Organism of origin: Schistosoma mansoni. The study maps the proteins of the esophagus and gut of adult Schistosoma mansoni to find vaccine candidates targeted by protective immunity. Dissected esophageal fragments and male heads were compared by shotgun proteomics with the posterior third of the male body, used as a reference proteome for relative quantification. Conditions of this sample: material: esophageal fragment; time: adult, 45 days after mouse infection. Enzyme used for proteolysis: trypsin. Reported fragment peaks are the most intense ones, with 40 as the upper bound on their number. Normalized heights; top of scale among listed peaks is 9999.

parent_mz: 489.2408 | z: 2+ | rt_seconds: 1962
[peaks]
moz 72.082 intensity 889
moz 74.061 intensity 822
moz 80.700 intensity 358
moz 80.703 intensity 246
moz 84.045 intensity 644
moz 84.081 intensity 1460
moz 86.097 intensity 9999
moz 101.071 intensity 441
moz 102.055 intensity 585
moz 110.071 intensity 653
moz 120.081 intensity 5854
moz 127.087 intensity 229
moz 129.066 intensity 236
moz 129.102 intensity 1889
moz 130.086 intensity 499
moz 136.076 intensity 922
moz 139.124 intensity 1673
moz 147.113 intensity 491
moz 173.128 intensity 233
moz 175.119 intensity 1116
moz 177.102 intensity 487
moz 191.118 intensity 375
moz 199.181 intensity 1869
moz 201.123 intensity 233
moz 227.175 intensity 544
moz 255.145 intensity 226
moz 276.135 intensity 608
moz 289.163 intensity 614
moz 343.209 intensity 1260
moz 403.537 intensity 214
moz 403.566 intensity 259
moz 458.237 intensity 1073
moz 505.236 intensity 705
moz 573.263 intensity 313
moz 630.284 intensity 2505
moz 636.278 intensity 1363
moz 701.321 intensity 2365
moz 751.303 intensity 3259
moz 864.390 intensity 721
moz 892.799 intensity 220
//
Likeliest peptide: ILDMSENR (confidence 99%)
Formula: C39H68N12O15S
Theoretical neutral mass: 976.4648 Da
Explained intensity: 44%
Bonds covered: 6 of 7
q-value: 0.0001
Protein: Spectrin alpha chain (A0A5K4F8H0)
Location: 1695-1702
Organism: Schistosoma mansoni
Residues the ladder does not order: S5-E6
What each peak is:
175.119 → y1+
289.163 → y2+
505.236 → y4+
636.278 → y5+
751.303 → y6+
864.390 → y7+
227.175 → b2+
199.181 → a2+
84.045 → imm(E-H2O)
86.097 → imm(L/I)
102.055 → imm(E)